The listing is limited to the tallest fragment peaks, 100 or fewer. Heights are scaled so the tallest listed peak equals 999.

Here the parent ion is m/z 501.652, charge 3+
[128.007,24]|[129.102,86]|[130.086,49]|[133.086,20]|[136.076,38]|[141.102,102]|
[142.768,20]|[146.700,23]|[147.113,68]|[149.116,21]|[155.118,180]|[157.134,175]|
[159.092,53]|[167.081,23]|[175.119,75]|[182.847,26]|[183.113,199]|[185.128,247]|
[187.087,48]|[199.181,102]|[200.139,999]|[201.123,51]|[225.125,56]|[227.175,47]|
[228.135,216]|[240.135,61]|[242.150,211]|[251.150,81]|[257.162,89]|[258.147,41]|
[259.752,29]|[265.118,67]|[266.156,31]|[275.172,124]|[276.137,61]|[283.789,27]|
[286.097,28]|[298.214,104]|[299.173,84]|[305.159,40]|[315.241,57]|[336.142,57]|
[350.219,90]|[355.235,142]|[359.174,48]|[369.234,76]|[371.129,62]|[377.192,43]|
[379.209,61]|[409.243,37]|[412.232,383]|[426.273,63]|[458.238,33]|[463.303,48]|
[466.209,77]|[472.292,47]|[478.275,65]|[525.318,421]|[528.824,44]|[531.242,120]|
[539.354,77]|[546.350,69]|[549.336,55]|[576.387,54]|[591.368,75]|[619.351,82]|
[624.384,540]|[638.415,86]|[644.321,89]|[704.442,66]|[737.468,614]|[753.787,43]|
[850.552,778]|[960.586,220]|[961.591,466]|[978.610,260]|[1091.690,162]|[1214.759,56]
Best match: NIALLQLLVLHQK
Certainty: confident
Bonds covered: 11 of 12
Stretches of unproven order: N1-I2
Fragment matches:
- y1-H2O+, 129.102
- y1-NH3+, 130.086
- y1+, 147.113
- int. IA-CO, 157.134
- int. IA, 185.128
- int. LL-CO, 199.181
- a2+, 200.139
- int. LL, 227.175
- b2+, 228.135
- int. LQ, 242.150
- int. LH, 251.150
- y2-H2O+, 257.162
- y2-NH3+, 258.147
- y2+, 275.172
- int. IAL, 298.214
- b3+, 299.173
- int. VLH, 350.219
- int. LLQ, 355.235
- y6++, 369.234
- int. LHQ, 379.209
- y3+, 412.232
- int. ALLQ, 426.273
- int. LVLH, 463.303
- int. VLHQ, 478.275
- y4+, 525.318
- y9++, 546.350
- y5+, 624.384
- y11++, 638.415
- y6+, 737.468
- y7+, 850.552
- y8+, 978.610
- y9+, 1091.690

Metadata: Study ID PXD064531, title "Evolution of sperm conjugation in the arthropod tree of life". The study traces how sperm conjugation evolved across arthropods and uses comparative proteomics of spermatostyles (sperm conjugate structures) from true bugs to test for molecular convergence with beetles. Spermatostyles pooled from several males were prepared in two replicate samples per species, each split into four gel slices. Enzyme: trypsin. Instrument: Orbitrap Fusion Lumos.